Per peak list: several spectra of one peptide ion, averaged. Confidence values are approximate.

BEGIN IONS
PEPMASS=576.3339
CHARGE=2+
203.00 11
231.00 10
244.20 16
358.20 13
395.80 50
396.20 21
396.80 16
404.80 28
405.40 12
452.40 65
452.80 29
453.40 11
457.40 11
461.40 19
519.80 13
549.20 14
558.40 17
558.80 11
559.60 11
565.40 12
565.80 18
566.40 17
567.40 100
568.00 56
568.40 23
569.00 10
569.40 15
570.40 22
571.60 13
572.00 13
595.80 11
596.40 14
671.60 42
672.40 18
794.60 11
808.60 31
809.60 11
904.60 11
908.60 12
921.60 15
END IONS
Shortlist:
  MVIHTLVNPK 99%
Modified residues: none
Molecular formula: C52H90N14O13S
Monoisotopic mass: 1150.6533 Da
Share of listed intensity explained: 56%
Bond coverage: 7 of 9
Protein: Inactive all-trans-retinol 13,14-reductase (retsatl, B0S6C5)
Protein's organism: Danio rerio
Stretches of unproven order: M1-V2, P9-K10
Peak labels: 244.20: y2 | 358.20: y3 | 457.40: y4 | 570.40: y5 | 671.60: y6 | 808.60: y7 | 404.80: y7++ | 921.60: y8 | 461.40: y8++ | 794.60: b7 | 908.60: b8 | 395.80: y7-H2O++ | 904.60: y8-NH3 | 452.40: y8-H2O++ | 567.40: parent-H2O++ | 672.40: y6 isotope | 809.60: y7 isotope

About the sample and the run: Material from Danio rerio was analysed. Precursors were fragmented using CID. Low-resolution MS/MS; allow 0.5 m/z on fragment masses.